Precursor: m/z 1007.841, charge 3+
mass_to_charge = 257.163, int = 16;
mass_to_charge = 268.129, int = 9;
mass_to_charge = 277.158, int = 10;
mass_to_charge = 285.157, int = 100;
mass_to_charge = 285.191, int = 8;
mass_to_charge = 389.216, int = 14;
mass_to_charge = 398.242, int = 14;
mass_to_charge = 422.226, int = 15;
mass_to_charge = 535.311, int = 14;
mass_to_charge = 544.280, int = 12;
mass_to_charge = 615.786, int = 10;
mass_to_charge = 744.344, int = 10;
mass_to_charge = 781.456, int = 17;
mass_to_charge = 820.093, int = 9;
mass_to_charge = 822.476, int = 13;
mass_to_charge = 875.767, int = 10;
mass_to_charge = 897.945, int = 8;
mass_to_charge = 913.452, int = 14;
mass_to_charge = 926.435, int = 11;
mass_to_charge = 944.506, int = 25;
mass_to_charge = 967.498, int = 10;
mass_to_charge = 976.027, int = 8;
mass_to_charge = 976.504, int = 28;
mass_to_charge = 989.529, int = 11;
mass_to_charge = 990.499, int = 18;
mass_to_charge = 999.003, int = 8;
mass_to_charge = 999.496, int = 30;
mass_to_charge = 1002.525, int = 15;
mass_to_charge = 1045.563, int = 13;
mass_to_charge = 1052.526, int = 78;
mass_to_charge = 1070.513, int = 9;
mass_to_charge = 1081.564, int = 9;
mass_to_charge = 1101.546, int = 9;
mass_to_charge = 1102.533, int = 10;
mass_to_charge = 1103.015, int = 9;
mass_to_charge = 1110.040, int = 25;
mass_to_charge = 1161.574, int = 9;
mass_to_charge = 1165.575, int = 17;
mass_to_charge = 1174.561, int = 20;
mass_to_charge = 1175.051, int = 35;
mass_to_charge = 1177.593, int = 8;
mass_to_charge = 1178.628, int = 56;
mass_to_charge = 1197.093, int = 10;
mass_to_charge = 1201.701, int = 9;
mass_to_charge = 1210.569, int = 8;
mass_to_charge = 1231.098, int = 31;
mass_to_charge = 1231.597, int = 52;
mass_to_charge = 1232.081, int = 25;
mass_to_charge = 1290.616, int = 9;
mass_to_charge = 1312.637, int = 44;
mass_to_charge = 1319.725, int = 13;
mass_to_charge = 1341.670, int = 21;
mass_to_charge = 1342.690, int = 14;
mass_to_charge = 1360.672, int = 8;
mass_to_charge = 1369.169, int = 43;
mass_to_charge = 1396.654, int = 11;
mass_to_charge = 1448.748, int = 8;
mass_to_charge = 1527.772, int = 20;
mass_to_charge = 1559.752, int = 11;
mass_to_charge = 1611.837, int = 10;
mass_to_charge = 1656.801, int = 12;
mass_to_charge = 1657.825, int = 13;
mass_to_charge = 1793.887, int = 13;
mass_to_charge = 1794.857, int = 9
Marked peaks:
422.226 y4
535.311 y5
781.456 y7
944.506 y8
1081.564 y9
1178.628 y10
1341.670 y11
1527.772 y12
1656.801 y13
1793.887 y14
1052.526 y17^2
1110.040 y18^2
1174.561 y19^2
1231.098 y20^2
1312.637 y21^2
1369.169 y22^2
285.157 b3
398.242 b4
1360.672 y22-NH3^2
268.129 b3-NH3
544.280 b5-NH3
257.163 a3
277.158 internal LY
1231.597 y20^2 iso1
Possible identities:
1. NGILYLEDPVNHEWYPHYFVLTSSK (confidence 99%)
Formula: C143H201N33O40; Theoretical neutral mass: 3020.4709 Da; Cleavages seen: 16 of 24; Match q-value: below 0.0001; Species: Homo sapiens

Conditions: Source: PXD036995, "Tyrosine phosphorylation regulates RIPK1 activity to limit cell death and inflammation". Sample organism: Homo sapiens. Experimental condition: strain: HEK293T; material: cells; genotype: overexpression of Flag-tagged human RIPK1; treatment: anti-Flag pull-down of Flag-RIPK1; extract: anti-Flag immunoprecipitate, in-gel tryptic digest. enzyme=trypsin. MS2 spectra: HCD, acquired on Orbitrap Fusion.